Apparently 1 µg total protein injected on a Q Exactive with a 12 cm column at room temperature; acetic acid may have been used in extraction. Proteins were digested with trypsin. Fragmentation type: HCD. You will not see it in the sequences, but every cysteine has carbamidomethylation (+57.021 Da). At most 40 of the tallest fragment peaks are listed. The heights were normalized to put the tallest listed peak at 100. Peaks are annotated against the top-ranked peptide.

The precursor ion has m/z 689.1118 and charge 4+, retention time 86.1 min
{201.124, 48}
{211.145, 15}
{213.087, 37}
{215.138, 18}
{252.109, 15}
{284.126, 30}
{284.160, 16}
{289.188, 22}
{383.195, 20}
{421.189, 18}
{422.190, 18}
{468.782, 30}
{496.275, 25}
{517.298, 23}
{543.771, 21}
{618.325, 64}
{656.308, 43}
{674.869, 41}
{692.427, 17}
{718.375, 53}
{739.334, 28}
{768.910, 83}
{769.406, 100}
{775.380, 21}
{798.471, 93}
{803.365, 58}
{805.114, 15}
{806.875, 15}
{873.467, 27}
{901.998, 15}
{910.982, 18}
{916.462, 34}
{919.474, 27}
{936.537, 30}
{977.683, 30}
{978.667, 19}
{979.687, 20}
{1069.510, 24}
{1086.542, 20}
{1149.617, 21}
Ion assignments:
289.188	y3
517.298	y5
798.471	y8
618.325	y12^2+
674.869	y13^2+
718.375	y14^2+
768.910	y15^2+
919.474	y18^2+
211.145	b2
496.275	b5
656.308	b6
803.365	b7
916.462	b8
201.124	y2-NH3
910.982	y18-NH3^2+
1086.542	b10-H2O
775.380	a7
213.087	PD internal
215.138	TL internal
252.109	NH internal
284.126	PDA internal
383.195	PDAV internal
421.189	CFL internal
769.406	y15^2+ M+1
Candidate: LPDAVCFLSTLTSLGENHPAIVEAAK - 0.90
Formula: C122H197N31O39S | Mass error: +2.7 ppm | Residues the ladder does not order: L1-P2, D3-V5, S9-L11, G15-H18, P19-I21, V22-E23, A24-K26